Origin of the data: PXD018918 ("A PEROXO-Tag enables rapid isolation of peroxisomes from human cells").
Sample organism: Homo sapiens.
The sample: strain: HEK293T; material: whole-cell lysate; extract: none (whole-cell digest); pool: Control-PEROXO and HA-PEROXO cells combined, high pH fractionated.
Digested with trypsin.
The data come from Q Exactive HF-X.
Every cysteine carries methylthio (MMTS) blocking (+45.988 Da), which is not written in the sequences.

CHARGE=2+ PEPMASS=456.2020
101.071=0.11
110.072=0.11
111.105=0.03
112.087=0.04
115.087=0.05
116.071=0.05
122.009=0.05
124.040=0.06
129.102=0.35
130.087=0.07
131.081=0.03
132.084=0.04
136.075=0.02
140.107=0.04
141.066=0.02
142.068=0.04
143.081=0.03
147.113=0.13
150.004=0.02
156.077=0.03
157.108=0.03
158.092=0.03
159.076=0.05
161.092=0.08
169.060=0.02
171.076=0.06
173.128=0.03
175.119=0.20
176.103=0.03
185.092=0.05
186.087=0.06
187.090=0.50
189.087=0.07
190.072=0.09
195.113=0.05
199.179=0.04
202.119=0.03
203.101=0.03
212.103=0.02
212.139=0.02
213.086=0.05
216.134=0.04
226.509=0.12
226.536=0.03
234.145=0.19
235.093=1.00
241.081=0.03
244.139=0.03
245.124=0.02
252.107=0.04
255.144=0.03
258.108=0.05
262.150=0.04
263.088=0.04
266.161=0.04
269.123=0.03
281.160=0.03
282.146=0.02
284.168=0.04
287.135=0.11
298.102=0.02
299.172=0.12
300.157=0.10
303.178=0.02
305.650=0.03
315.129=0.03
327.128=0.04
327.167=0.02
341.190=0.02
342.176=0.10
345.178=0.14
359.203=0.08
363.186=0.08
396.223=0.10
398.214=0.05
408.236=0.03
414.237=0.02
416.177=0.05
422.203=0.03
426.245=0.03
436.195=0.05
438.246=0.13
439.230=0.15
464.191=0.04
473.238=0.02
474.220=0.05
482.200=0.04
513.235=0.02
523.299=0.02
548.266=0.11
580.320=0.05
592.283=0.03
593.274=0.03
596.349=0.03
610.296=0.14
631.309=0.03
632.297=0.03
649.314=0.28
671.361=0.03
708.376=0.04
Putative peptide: CITGQESK
Confidence in the match: 0.98
PTMs: only the fixed ones
Formula: C35H62N10O14S2
Mass error: +0.7 ppm
Cleavages seen: 5 of 7
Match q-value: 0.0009
Organism: Homo sapiens
Order not shown by the fragments: C1-I2, G4-Q5
Fragment ions:
imm. Q: 101.071
a1: 122.009
y1-18: 129.102
y1-17: 130.087
y1: 147.113
y2-18: 216.134
y2: 234.145
a2: 235.093
b2: 263.088
int. TGQ-18: 269.123
int. TGQ: 287.135
int. GQE: 315.129
y3-18: 345.178
y3: 363.186
int. TGQE: 416.177
y4-18: 473.238
y4-17: 474.220
y5: 548.266
y6-18: 631.309
y6: 649.314